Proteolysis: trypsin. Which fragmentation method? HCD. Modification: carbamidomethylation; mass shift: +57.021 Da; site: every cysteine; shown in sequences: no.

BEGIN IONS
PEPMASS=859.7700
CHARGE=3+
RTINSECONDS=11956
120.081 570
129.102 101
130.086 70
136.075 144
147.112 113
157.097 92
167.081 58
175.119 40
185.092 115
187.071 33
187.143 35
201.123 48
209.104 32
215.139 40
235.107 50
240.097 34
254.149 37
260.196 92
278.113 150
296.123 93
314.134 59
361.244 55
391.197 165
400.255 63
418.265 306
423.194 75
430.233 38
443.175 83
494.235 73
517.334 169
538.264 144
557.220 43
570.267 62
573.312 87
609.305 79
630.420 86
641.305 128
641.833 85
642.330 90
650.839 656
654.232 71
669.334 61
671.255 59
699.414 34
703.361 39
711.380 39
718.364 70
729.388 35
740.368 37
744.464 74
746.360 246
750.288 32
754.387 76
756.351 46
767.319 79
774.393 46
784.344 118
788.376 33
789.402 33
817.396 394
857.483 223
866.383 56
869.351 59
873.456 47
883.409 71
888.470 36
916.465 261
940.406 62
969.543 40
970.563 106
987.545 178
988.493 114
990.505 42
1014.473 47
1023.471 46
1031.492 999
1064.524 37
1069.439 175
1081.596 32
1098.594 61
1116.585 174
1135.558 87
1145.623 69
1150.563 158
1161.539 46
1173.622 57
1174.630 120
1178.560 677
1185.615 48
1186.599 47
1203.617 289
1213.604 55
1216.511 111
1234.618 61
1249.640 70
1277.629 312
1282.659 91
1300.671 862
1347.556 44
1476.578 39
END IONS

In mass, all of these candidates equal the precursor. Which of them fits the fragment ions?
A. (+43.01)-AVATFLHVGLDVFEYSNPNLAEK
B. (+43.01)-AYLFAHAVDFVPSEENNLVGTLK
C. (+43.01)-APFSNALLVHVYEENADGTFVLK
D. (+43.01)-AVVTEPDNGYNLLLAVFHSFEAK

Result: B, (+43.01)-AYLFAHAVDFVPSEENNLVGTLK. Count of matched b and y ions: 1 for A, 22 for B, 2 for C and 2 for D.

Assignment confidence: 99%
Matched peaks:
- immonium F, 120.081
- y1-H2O, 129.102
- y1-NH3, 130.086
- immonium Y, 136.075
- y1, 147.112
- int. VG, 157.097
- int. PS-H2O, 167.081
- int. PS, 185.092
- int. TL-CO, 187.143
- y4-NH3^2, 201.123
- int. AH, 209.104
- int. TL, 215.139
- y2, 260.196
- b2, 278.113
- int. PSE-H2O, 296.123
- int. PSE, 314.134
- y3, 361.244
- b3, 391.197
- y4-H2O, 400.255
- y4, 418.265
- int. HAVD, 423.194
- int. PSEE, 443.175
- y5, 517.334
- b4, 538.264
- int. PSEEN, 557.220
- b5, 609.305
- y6, 630.420
- y12-H2O^2, 641.833
- y12-NH3^2, 642.330
- y12^2, 650.839
- a6, 718.364
- y7, 744.464
- b6, 746.360
- a7, 789.402
- b7, 817.396
- a8, 888.470
- b8, 916.465
- y9-H2O, 969.543
- y9, 987.545
- b9, 1031.492
- y10, 1116.585
- a10, 1150.563
- b10, 1178.560
- y11-H2O, 1185.615
- y11-NH3, 1186.599
- y11, 1203.617
- a11, 1249.640
- b11, 1277.629
- y12-H2O, 1282.659
- y12, 1300.671